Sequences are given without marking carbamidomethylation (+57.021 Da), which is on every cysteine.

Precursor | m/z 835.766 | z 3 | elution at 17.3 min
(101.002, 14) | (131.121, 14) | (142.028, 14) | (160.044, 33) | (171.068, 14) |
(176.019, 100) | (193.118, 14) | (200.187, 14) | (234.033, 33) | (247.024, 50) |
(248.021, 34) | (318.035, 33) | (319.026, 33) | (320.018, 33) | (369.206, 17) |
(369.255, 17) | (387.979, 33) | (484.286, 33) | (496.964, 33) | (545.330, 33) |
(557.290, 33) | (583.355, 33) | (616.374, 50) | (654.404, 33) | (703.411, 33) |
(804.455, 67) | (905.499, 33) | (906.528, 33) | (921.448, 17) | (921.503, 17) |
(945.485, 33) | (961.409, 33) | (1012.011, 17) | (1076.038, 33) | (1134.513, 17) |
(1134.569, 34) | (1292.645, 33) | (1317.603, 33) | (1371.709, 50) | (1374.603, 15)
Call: LLQEVASKTNESAGDGTTSATVLGR 90%
Elemental formula: C103H177N31O41 | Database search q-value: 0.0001 | Neutral mass: 2504.276 Da
Fragment assignments:
(101.002, 14) "?" | (131.121, 14) "?" | (142.028, 14) "?" | (160.044, 33) "?" | (171.068, 14) "?" |
(176.019, 100) "?" | (193.118, 14) "?" | (200.187, 14) "?" | (234.033, 33) "?" | (247.024, 50) "?" |
(248.021, 34) "?" | (318.035, 33) "?" | (319.026, 33) "?" | (320.018, 33) "?" | (369.206, 17) "?" |
(369.255, 17) "?" | (387.979, 33) "?" | (484.286, 33) "b4" | (496.964, 33) "?" | (545.330, 33) "y5" |
(557.290, 33) "?" | (583.355, 33) "b5" | (616.374, 50) "y6" | (654.404, 33) "?" | (703.411, 33) "y7" |
(804.455, 67) "y8" | (905.499, 33) "y9" | (906.528, 33) "?" | (921.448, 17) "?" | (921.503, 17) "?" |
(945.485, 33) "y10-NH3" | (961.409, 33) "?" | (1012.011, 17) "?" | (1076.038, 33) "y22++" | (1134.513, 17) "?" |
(1134.569, 34) "y12" | (1292.645, 33) "y14" | (1317.603, 33) "?" | (1371.709, 50) "b13" | (1374.603, 15) "?"

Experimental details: Digestion enzyme: trypsin. Tandem mass spectra were obtained on TripleTOF 6600+.